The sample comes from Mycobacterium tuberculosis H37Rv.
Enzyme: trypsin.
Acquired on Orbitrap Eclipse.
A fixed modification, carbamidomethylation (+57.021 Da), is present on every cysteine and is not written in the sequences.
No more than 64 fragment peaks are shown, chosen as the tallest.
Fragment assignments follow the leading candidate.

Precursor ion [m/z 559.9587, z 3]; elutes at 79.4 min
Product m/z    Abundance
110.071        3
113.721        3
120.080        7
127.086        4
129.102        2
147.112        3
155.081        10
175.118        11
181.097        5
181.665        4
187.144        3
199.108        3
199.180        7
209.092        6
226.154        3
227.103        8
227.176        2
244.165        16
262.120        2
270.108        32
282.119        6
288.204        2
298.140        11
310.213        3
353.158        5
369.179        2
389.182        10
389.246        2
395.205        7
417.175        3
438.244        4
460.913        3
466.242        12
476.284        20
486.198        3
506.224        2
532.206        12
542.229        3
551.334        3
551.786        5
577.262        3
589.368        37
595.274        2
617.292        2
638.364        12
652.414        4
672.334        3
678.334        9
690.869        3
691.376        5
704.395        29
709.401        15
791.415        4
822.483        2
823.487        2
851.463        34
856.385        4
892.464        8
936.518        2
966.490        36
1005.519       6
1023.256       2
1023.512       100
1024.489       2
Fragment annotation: 110.071 = immonium H | 120.080 = immonium F | 129.102 = y1-H2O | 147.112 = y1 | 199.108 = a2 | 209.092 = b2-H2O | 226.154 = y2-H2O | 227.103 = b2 | 244.165 = y2 | 298.140 = b3 | 460.913 = y13³⁺ | 506.224 = b5-H2O | 551.334 = y5 | 577.262 = b6-H2O | 595.274 = b6 | 638.364 = y6 | 690.869 = y13²⁺ | 691.376 = y13²⁺+i | 709.401 = y7 | 822.483 = y8 | 856.385 = b8 | 936.518 = y9
Interpretation: EPAPEAFNIASGHIPK [very high, 99%]
PTMs: none
Elemental formula: C76H116N20O23
Theoretical neutral mass: 1676.8522 Da
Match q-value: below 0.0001
Protein's organism: Mycobacterium tuberculosis
Order taken from the database: E1-P2, P4-A6, G12-I14